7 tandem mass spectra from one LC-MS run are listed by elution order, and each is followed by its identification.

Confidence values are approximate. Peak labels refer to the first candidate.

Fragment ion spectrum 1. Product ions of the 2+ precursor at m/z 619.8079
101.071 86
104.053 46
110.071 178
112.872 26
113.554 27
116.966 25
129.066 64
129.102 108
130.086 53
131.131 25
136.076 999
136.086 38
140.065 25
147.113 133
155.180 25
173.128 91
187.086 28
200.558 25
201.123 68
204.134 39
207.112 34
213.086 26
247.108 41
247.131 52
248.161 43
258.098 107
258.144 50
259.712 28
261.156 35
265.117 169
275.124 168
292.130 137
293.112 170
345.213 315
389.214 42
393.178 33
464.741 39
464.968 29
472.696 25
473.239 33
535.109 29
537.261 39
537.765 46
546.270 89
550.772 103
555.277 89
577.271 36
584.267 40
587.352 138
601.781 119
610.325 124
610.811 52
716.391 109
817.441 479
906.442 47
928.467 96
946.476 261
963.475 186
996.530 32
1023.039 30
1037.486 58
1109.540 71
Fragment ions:
* 147.113 = y1 +K
* 248.161 = y2 +T
* 345.213 = y3 +P
* 587.352 = y4 +K[+114.0429]
* 716.391 = y5 +E
* 817.441 = y6 +T
* 946.476 = y7 +E
* 1109.540 = y8 +Y
* 555.277 = y8++
* 129.066 = b2 +GA
* 292.130 = b3 +Y
* 129.102 = y1-H2O
* 130.086 = y1-NH3
* 928.467 = y7-H2O
* 464.741 = y7-H2O++
* 546.270 = y8-H2O++
* 101.071 = a2
* 265.117 = internal YE-CO
* 293.112 = internal YE
* 136.076 = immonium Y
Best hit: GAYETEK[+114.0429]PTK isolated at M+1
Confidence in the match: 0.99
Matched intensity: 61%

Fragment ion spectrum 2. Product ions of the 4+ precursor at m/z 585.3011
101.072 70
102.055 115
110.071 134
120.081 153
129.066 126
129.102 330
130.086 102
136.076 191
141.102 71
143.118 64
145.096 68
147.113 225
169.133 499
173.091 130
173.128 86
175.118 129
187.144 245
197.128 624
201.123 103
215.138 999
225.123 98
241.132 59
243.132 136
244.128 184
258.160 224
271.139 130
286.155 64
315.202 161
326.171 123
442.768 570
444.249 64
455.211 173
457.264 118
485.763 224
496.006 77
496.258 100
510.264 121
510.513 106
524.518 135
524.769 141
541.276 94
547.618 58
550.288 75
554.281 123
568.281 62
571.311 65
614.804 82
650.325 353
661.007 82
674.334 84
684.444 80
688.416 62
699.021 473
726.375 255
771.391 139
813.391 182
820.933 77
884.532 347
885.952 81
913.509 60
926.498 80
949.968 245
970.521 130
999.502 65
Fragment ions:
* 147.113 = y1 +K
* 315.202 = y3 +PA
* 444.249 = y4 +E
* 674.334 = y6 +TE
* 970.521 = y9 +PAK
* 485.763 = y9++
* 550.288 = y10++ +E
* 614.804 = y11++ +E
* 650.325 = y12++ +A
* 771.391 = y13++ +K[+114.0429]
* 820.933 = y14++ +V
* 547.618 = y14+++
* 949.968 = y16++ +EE
* 999.502 = y17++ +V
* 699.021 = y18+++ +P
* 524.518 = y18++++
* 243.132 = b2 +EI
* 129.102 = y1-H2O
* 130.086 = y1-NH3
* 201.123 = y2-NH3
* 541.276 = y10-H2O++
* 225.123 = b2-H2O
* 102.055 = a1
* 215.138 = a2
* 326.171 = internal PVE
* 455.211 = internal PVEE
* 554.281 = internal PVEEV
* 524.769 = y18++++ iso1
Best hit: EIPVEEVK[+114.0429]AEEPAKTEEPAK isolated at M+1
Confidence in the match: 0.99
Matched intensity: 47%

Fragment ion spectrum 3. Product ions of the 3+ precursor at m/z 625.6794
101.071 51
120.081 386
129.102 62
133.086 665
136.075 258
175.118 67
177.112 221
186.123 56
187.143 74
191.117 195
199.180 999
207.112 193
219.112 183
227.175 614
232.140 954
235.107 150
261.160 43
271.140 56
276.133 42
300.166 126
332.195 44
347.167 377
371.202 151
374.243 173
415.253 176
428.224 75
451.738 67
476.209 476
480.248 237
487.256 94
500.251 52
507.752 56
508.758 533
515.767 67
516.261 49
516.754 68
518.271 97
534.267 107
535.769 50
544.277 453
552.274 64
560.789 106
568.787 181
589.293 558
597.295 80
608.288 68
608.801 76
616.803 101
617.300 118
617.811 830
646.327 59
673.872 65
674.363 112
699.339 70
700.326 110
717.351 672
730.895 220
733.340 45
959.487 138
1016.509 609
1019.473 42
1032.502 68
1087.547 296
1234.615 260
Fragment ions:
* 175.118 = y1 +R
* 232.140 = y2 +G
* 347.167 = y3 +D
* 476.209 = y4 +E
* 589.293 = y5 +L
* 717.351 = y6 +Q
* 959.487 = y7 +K[+114.0429]
* 480.248 = y7++
* 1016.509 = y8 +G
* 508.758 = y8++
* 1087.547 = y9 +A
* 544.277 = y9++
* 1234.615 = y10 +F
* 617.811 = y10++
* 730.895 = y12++ +LI
* 699.339 = y6-H2O
* 700.326 = y6-NH3
* 535.769 = y9-NH3++
* 608.801 = y10-H2O++
* 101.071 = a1
* 191.117 = internal FA-CO
* 199.180 = internal LI-CO
* 219.112 = internal FA
* 227.175 = internal LI
* 261.160 = internal IF
* 276.133 = internal FAG
* 300.166 = internal GK[+114.0429]
* 332.195 = internal IFA
* 371.202 = internal K[+114.0429]Q
* 374.243 = internal LIF
* 428.224 = internal GK[+114.0429]Q
* 518.271 = internal FAGK[+114.0429]
* 120.081 = immonium F
Best hit: QQRLIFAGK[+114.0429]QLEDGR isolated at M+2
Confidence in the match: 0.90
Matched intensity: 74%

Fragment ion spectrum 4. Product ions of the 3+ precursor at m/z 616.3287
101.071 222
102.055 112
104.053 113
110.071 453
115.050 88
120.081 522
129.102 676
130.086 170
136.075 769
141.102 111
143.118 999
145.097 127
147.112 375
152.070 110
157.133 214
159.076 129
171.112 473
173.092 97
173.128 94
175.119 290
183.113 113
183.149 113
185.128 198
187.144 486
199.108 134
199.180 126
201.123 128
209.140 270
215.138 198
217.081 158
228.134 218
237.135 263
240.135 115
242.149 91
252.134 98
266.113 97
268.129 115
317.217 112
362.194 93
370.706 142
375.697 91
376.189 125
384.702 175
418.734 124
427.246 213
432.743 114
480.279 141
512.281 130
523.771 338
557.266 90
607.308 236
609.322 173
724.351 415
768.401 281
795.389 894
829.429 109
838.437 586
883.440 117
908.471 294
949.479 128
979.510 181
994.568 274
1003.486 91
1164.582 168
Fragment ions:
* 147.112 = y1 +K
* 317.217 = y3 +GI
* 480.279 = y4 +Y
* 609.322 = y5 +E
* 724.351 = y6 +D
* 795.389 = y7 +A
* 908.471 = y8 +L
* 979.510 = y9 +A
* 1164.582 = y11 +GQ
* 838.437 = y15++
* 171.112 = b2 +AV
* 129.102 = y1-H2O
* 130.086 = y1-NH3
* 829.429 = y15-H2O++
* 143.118 = a2
* 512.281 = internal PTAK[+114.0429]
* 101.071 = immonium Q
* 102.055 = immonium E
* 136.075 = immonium Y
Best hit: AVPTAK[+114.0429]GQALADEYGIK isolated at M+1
Confidence in the match: 0.99
Matched intensity: 47%

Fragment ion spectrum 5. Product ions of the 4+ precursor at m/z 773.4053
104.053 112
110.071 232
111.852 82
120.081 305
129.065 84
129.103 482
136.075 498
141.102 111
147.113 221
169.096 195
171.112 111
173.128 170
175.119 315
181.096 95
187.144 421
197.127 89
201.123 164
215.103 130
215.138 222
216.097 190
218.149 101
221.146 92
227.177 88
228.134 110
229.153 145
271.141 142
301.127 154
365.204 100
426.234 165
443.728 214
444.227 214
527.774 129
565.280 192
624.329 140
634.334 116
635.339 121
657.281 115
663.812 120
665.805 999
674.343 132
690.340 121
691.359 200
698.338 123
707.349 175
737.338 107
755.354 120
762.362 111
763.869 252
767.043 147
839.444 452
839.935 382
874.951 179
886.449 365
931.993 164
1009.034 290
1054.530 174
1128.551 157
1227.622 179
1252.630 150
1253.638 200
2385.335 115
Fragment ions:
* 147.113 = y1 +K
* 690.340 = y6
* 886.449 = y8 +PV
* 443.728 = y8++
* 1054.530 = y10 +PA
* 527.774 = y10++
* 1252.630 = y12 +PT
* 691.359 = y13++ +E
* 839.444 = y16++ +PAK
* 874.951 = y17++ +A
* 1128.551 = b10
* 1227.622 = b11 +V
* 129.103 = y1-H2O
* 1009.034 = b19-H2O++
* 426.234 = internal PAKE
* 444.227 = y8++ iso1
* 1253.638 = y12 iso1
Best hit: TSK[+114.0429]VDVESPAVLAPAKEPTPAPVEVADEK isolated at M+2
Confidence in the match: 0.90
Matched intensity: 32%

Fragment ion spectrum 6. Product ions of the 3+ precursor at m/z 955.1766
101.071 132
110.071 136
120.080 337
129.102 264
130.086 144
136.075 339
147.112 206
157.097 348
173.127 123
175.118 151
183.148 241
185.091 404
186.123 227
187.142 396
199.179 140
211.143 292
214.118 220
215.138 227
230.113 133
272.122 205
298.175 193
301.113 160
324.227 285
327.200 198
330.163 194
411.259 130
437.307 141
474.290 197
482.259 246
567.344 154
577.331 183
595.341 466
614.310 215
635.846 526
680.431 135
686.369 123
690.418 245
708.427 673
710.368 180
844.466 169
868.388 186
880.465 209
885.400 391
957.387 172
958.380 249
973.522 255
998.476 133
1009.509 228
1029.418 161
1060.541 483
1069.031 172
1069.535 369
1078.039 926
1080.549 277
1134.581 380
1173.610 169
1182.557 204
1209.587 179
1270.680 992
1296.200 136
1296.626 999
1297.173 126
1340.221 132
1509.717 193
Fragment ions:
* 147.112 = y1 +K
* 474.290 = y4 +DLV
* 844.466 = y8
* 973.522 = y9 +E
* 1060.541 = y10 +S
* 1270.680 = y12 +PL
* 635.846 = y12++
* 686.369 = y13++ +T
* 1078.039 = y19++
* 1134.581 = y20++ +L
* 1296.200 = y23++ +PLL
* 185.091 = b2 +SP
* 272.122 = b3 +S
* 482.259 = b5 +PL
* 595.341 = b6 +L
* 708.427 = b7 +L
* 129.102 = y1-H2O
* 130.086 = y1-NH3
* 1069.031 = y19-H2O++
* 1069.535 = y19-NH3++
* 577.331 = b6-H2O
* 690.418 = b7-H2O
* 157.097 = a2
* 567.344 = a6
* 680.431 = a7
* 183.148 = internal PL-CO
* 211.143 = internal PL
* 298.175 = internal SPL
* 324.227 = internal PLL
* 330.163 = internal LSE
* 411.259 = internal SPLL
* 437.307 = internal PLLL
* 101.071 = immonium Q
Best hit: SPSPLLLPK[+114.0429]QDSNTPLSEAEAVDLVK isolated at M+1
Confidence in the match: 0.90
Matched intensity: 58%

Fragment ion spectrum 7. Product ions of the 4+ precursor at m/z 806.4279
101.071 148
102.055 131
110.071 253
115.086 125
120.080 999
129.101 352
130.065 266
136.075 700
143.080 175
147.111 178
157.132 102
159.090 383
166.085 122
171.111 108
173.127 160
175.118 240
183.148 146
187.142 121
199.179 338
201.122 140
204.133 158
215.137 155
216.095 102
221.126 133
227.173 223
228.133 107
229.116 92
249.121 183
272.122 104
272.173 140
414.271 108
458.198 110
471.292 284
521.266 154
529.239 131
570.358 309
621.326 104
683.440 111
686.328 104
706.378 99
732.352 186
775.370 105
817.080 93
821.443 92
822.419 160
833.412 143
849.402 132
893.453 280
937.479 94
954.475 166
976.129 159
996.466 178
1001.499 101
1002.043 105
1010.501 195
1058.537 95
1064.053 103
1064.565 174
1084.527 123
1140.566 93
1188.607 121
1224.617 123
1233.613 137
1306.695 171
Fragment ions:
* 147.111 = y1 +K
* 204.133 = y2 +G
* 414.271 = y4 +PI
* 471.292 = y5 +G
* 570.358 = y6 +V
* 683.440 = y7 +L
* 1306.695 = y12
* 849.402 = b7
* 996.466 = b8 +F
* 833.412 = b15++
* 1188.607 = b21++
* 129.101 = y1-H2O
* 732.352 = b13-H2O++
* 110.071 = immonium H
* 120.080 = immonium F
* 136.075 = immonium Y
Best hit: SK[+114.0429]YLAGDFVSLADLAHLPFTDYLVGPIGK isolated at M+1
Confidence in the match: 0.90
Matched intensity: 38%

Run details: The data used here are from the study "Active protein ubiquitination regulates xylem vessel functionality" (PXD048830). The specimen is from Arabidopsis thaliana. Sample conditions: material: seedling; treatment: dexamethasone (DEX); dose: 10 uM; time: 6 h; medium: Murashige and Skoog medium; extract: ubiquitin remnant (K-ε-GG) peptide immunoprecipitation. Digestion enzyme: trypsin. The spectra come from Q Exactive Plus, and fragmentation was by HCD.